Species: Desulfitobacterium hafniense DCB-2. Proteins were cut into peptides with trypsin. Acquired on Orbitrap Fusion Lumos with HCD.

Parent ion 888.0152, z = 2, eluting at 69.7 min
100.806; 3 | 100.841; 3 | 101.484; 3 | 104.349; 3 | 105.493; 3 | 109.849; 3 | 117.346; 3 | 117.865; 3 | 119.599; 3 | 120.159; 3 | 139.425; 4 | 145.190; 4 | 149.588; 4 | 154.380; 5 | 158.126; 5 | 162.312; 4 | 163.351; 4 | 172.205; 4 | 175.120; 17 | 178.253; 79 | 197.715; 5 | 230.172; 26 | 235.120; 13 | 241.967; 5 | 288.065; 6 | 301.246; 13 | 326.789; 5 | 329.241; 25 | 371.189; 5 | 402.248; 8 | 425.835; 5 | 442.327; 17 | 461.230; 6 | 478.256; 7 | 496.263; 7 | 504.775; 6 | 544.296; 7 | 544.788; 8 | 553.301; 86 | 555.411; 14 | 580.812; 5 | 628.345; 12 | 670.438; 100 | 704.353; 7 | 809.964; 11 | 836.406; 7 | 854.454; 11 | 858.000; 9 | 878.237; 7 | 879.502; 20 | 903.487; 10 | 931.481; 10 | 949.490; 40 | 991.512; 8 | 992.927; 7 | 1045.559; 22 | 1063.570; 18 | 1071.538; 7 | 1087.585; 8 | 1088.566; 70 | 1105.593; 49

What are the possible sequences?
(+229.16)-VLLDPHSRPENLR 0.99

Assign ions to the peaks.
175.120 [y1], 230.172 [tag ion], 235.120 [int(PH)], 301.246 [a1], 329.241 [b1], 402.248 [y3], 442.327 [b2], 478.256 [int(PHSR)], 496.263 [y8-NH3(2+)], 504.775 [y8(2+)], 544.296 [y9-H2O(2+)], 544.788 [y9-NH3(2+)], 553.301 [y9(2+)], 555.411 [b3], 628.345 [y5], 670.438 [b4], 704.353 [int(PHSRPE)], 854.454 [y7-NH3], 879.502 [precursor-NH3(2+)], 991.512 [y8-NH3], 1087.585 [y9-H2O], 1088.566 [y9-NH3], 1105.593 [y9]

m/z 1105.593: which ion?
mz=1105.593; ion=y9; description=the last 9 residues (PHSRPENLR), charge 1+

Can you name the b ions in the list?
b1, b2, b3 and b4.